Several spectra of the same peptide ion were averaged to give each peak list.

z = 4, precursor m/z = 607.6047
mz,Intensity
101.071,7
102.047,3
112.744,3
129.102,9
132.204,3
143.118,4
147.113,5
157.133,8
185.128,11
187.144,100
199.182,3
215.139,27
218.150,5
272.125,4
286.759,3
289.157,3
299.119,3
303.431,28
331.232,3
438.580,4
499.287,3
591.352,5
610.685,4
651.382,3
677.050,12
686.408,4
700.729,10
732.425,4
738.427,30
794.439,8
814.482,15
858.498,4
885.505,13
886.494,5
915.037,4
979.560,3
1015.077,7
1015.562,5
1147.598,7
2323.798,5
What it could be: {"TLLAAEIKLAQKDFAGAQNLLAK": 0.99}
Modifications: none
Monoisotopic mass: 2426.3897 Da
Matched intensity: 79%
Backbone bonds with an ion: 14 of 22
Order not shown by the fragments: T1-L2, L9-K12, D13-F14, G16-A17, Q18-L20
Fragment matches: 101.071 imm Q, 129.102 y1-H2O, 147.113 y1, 157.133 int LA-CO, 185.128 int LA, 187.144 a2, 215.139 b2, 218.150 y2, 272.125 int AAE, 331.232 y3, 677.050 y19(3+), 686.408 y6, 700.729 y20(3+), 738.427 y21(3+), 794.439 y15(2+), 814.482 y8, 858.498 y16(2+), 885.505 y9, 886.494 y9 M+1, 915.037 y17(2+), 979.560 y18(2+), 1015.077 y19(2+), 1015.562 y10-NH3, 1147.598 y11

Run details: The sample is from Escherichia coli. Peptide fragmentation: HCD.